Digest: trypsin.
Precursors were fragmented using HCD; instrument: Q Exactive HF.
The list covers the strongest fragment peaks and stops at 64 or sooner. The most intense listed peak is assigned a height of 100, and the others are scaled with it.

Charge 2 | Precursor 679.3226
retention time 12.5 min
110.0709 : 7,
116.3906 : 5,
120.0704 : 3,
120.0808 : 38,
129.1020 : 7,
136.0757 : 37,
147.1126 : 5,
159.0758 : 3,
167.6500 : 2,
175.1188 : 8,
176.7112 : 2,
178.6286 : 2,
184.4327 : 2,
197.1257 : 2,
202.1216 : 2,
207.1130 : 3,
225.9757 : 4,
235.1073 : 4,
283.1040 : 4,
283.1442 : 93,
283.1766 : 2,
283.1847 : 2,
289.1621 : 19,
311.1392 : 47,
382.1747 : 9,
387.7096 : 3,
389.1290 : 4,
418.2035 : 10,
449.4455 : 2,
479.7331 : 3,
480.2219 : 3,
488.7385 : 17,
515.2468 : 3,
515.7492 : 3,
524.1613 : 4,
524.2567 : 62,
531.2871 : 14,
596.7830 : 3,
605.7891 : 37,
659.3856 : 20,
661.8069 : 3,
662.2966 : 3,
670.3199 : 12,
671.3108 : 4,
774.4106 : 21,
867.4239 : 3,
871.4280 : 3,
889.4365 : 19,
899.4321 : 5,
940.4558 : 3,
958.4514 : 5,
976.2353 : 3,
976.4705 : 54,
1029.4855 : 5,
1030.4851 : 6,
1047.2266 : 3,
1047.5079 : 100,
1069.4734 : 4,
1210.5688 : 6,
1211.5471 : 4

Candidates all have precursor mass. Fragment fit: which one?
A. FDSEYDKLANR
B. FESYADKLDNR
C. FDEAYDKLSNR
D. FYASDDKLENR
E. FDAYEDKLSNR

D. Matched b and y ion counts: 5 for A, 5 for B, 5 for C, 16 for D and 5 for E.

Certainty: firm
Peak annotations: 1047.5079 -> y9; 283.1442 -> a2; 524.2567 -> y9++; 976.4705 -> y8; 311.1392 -> b2; 120.0808 -> immonium F; 136.0757 -> immonium Y; 605.7891 -> y10++; 774.4106 -> y6; 659.3856 -> y5; 889.4365 -> y7; 289.1621 -> y2; 488.7385 -> y8++; 531.2871 -> y4; 670.3199 -> parent-H2O++; 418.2035 -> y3; 382.1747 -> b3; 175.1188 -> y1; 1030.4851 -> y9-NH3; 1210.5688 -> y10; 958.4514 -> y8-H2O; 235.1073 -> internal YA; 389.1290 -> internal ASDD; 207.1130 -> internal YA-CO; 596.7830 -> y10-H2O++; 515.7492 -> y9-NH3++; 515.2468 -> y9-H2O++; 871.4280 -> y7-H2O; 480.2219 -> y8-NH3++; 159.0758 -> internal AS; 387.7096 -> y6++; 479.7331 -> y8-H2O++